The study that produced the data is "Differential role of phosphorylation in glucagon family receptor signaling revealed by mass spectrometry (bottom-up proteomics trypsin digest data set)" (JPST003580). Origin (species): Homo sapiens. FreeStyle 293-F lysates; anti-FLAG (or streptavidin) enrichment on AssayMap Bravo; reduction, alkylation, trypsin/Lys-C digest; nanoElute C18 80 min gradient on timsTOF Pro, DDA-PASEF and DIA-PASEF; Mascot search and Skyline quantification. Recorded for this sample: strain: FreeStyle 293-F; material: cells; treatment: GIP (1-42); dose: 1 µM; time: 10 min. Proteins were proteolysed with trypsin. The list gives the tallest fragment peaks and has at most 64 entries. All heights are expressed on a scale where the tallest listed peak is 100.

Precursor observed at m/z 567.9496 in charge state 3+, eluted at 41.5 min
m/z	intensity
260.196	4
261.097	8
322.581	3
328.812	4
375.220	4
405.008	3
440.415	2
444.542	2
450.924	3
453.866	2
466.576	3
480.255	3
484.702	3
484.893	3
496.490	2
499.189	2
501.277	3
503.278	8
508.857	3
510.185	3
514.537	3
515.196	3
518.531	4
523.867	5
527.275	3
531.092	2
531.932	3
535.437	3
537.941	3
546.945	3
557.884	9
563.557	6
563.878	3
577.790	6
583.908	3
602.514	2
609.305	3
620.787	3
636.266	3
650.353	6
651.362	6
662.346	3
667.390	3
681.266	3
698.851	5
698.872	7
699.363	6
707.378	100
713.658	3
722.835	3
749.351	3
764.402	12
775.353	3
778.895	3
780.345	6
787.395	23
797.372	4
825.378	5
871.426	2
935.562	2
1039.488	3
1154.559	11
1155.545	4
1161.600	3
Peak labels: y2 (260.196); y3 (375.220); y4 (503.278); y5 (650.353); y6 (764.402); y12^2 (707.378); y13^2 (787.395); b7 (825.378); y12-17^2 (698.872); y13-17^2 (778.895); a2 (261.097); a7 (797.372); internal PRPE (480.255)
Matches:
* [Carbamidomethyl]-AC[Carbamidomethyl]PRPEGLNFQDLK [85%]
* none of these [15%]
Modifications: carbamidomethylation on the N-terminus and carbamidomethylation on C2
Explained intensity: 51%
Backbone bonds with an ion: 8 of 13
Precursor neutral mass: 1700.827 Da